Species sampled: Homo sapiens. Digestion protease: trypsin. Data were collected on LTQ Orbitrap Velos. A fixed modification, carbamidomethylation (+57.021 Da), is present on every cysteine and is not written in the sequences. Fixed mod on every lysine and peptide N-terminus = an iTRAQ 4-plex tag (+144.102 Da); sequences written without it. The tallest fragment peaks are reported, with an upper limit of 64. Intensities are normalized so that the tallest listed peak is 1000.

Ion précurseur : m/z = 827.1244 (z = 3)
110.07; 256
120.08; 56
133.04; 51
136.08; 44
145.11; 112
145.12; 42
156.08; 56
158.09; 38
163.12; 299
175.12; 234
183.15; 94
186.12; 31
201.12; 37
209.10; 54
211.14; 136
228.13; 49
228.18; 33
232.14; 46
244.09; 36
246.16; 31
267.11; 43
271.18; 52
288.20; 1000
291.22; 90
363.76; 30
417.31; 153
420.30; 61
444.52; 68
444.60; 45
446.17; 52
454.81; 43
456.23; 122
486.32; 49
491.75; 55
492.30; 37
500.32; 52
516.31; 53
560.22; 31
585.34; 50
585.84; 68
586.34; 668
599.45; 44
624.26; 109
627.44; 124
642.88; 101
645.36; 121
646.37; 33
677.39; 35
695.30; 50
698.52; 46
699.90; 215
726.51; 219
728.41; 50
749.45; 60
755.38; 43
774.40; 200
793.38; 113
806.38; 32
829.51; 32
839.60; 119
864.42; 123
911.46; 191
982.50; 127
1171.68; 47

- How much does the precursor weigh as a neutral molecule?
  2478.351 Da, obtained as 3 × (m/z − 1.00728).

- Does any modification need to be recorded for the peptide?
  Negative.

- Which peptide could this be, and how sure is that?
  #1 KPLVLCGDLNVAHEEIDLR (99%)

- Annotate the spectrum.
  288.20 is y2, 586.34 is b8^2, 110.07 is imm H, 175.12 is y1, 726.51 is b4, 699.90 is b10^2, 774.40 is y6, 911.46 is y7, 417.31 is b1, 211.14 is internal PL, 982.50 is y8, 627.44 is b3, 456.23 is y7^2, 645.36 is y5, 839.60 is b5, 145.11 is whole tag, 642.88 is b9^2, 183.15 is internal PL-28, 420.30 is b5^2, 749.45 is b11^2, 491.75 is y8^2, 209.10 is internal AH, 516.31 is y4, 446.17 is internal LCGD, 500.32 is b6^2, 271.18 is y2-17, 133.04 is imm C(cam), 228.13 is internal LN, 1171.68 is b8, 698.52 is a4, 599.45 is a3, 267.11 is internal HE, 158.09 is y1-17, 646.37 is y5 M+1, 363.76 is b4^2

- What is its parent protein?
  DNA repair nuclease/redox regulator APEX1 (APEX1, P27695), residues 203 to 221.

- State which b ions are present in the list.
  b1, b3, b4, b5, b6, b8, b9, b10 and b11.

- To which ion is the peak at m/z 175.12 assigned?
  It is y1 at m/z 175.12: the last residue (R), charge 1+.

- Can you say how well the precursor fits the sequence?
  The theoretical value, m/z 827.1242, yields a relative error of +0.2 ppm.